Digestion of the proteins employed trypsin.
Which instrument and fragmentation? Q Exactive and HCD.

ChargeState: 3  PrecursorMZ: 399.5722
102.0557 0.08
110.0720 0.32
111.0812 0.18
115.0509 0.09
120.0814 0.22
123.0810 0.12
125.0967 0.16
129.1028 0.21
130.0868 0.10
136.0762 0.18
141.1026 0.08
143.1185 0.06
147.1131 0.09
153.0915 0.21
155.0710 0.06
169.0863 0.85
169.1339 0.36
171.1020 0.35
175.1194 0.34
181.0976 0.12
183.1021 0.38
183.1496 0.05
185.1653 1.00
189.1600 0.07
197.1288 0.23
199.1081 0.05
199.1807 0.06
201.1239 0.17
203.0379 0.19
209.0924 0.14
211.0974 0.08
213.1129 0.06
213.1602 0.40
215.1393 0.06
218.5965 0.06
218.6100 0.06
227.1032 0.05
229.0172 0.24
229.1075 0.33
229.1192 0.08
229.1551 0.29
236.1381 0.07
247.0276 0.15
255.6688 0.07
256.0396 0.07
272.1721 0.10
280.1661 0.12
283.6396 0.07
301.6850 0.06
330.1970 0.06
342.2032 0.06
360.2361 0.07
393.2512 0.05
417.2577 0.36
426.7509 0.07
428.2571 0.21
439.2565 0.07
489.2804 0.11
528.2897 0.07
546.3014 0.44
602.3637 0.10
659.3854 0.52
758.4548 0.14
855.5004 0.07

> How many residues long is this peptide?
The peptide is 9 residues long.

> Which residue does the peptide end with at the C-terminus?
That is arginine (R).

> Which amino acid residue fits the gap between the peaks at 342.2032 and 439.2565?
The two peaks differ by 97.0533; this matches proline (P), residue mass 97.0528.

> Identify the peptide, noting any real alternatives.
1. LVEPVLEK(+114.04)R - near certain

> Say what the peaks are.
175.1194 is y1+, 417.2577 is y2+, 546.3014 is y3+, 659.3854 is y4+, 330.1970 is y4++, 758.4548 is y5+, 855.5004 is y6+, 428.2571 is y6++, 213.1602 is b2+, 342.2032 is b3+, 439.2565 is b4+, 528.2897 is y3-H2O+, 185.1653 is a2+, 102.0557 is immonium E

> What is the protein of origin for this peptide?
Putative transporter SVOPL (SVOPL, Q8N434), residues 258 to 266.

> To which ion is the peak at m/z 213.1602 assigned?
The ion at m/z 213.1602 is b2+, corresponding to the first 2 residues (LV), charge 1+.

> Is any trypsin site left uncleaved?
The peptide contains none.